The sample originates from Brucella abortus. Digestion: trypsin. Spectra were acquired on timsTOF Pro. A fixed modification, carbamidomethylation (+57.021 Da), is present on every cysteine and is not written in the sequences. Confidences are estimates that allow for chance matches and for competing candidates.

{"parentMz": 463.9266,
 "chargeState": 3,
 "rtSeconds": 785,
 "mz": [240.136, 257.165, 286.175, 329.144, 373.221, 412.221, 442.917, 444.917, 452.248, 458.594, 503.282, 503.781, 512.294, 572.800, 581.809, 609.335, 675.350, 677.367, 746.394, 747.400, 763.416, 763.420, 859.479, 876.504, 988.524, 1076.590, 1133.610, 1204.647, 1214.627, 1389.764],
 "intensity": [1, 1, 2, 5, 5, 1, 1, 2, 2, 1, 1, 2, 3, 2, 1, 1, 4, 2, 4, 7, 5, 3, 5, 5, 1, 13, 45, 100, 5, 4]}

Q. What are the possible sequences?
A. GKAGAEIAYRPTR
Estimated probability: 0.99

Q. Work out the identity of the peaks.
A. 240.14 is b3-17, 257.17 is b3, 329.14 is internal-AGAE, 373.22 is y3, 444.92 is y12(3+), 503.28 is y8(2+), 503.78 is y8(2+)+i, 512.29 is y4-17, 609.34 is b7-18, 675.35 is y5-17, 746.39 is y6-17, 763.42 is y6, 859.48 is y7-17, 876.50 is y7, 988.52 is y8-17, 1076.59 is y9, 1133.61 is y10, 1204.65 is y11, 1389.76 is prec